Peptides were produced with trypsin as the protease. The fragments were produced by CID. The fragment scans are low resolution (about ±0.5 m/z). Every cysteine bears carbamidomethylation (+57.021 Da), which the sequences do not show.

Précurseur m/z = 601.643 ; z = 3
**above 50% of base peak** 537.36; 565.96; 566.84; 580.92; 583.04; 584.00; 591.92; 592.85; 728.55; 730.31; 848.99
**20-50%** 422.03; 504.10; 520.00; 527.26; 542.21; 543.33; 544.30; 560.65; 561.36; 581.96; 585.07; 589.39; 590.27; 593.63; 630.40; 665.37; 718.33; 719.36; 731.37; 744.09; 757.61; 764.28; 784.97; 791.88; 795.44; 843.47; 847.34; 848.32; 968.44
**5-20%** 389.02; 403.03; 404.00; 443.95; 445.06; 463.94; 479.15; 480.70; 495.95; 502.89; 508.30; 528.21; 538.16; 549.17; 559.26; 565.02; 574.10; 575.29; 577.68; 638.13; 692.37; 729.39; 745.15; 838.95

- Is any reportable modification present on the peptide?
  No modification to report.

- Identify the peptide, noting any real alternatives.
  AYLPVGELLEGEEIDR (confident, 99%)

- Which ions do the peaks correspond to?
  403.03 → y3
480.70 → y8 2+
537.36 → y9 2+
543.33 → b10 2+
630.40 → y11 2+
718.33 → y6
719.36 → y6 M+1
728.55 → y13 2+
730.31 → b7
731.37 → b7 M+1
757.61 → b14 2+
784.97 → y14 2+
843.47 → b8
847.34 → y7